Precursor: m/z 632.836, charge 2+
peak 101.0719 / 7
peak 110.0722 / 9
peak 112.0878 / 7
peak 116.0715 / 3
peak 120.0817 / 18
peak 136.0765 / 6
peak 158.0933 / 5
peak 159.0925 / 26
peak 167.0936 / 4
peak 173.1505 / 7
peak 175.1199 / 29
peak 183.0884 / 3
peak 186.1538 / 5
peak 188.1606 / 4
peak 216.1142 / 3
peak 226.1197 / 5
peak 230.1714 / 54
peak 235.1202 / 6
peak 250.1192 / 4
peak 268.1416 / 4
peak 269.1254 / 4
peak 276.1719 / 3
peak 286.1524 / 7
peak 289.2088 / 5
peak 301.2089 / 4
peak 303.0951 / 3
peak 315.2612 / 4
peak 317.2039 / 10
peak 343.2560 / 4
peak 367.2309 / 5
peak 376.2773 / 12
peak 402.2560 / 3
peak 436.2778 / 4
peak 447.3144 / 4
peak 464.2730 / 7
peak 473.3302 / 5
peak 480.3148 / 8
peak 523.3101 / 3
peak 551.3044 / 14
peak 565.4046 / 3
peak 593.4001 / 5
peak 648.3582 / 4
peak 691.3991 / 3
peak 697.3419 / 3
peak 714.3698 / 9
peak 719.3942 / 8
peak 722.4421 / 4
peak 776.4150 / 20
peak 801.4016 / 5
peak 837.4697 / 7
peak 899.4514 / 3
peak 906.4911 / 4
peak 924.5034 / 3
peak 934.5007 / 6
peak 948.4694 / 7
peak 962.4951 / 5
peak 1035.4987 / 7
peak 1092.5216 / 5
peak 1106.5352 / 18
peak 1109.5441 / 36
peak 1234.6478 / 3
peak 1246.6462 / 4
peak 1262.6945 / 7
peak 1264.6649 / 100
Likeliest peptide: [TMT6plex]-SFSPAGWQR (99%)
Intensity explained: 62%
Cleavages seen: 8 of 8
Source protein: DUF2950 domain-containing protein (H16_B2075, Q0JZG7)
Taxon: Cupriavidus necator
Neutral mass: 1263.657 Da
Stretches of unproven order: none
Peak annotations:
1264.66  p
230.17  cleaved tag
175.12  y1
159.09  imm. W
776.42  b6
120.08  imm. F
551.30  b3
317.20  b1
714.37  y6
719.39  b5
464.27  b2
948.47  y8
286.15  y2-NH3
112.09  imm. R-NH3
101.07  imm. Q
934.50  a7
962.50  b7
158.09  y1-NH3
801.40  y7
226.12  int. PAG
289.21  a1
648.36  b4
436.28  a2
697.34  y6-NH3
691.40  a5
523.31  a3

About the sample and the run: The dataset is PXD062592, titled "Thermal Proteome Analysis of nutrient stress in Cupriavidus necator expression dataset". Sample: Cupriavidus necator H16. Conditions of this sample: strain: H16; material: cells. Protease for the digest: trypsin. Spectra were acquired on Q Exactive. Processing: isotope clusters collapsed and converted to charge 1; other peaks left as measured.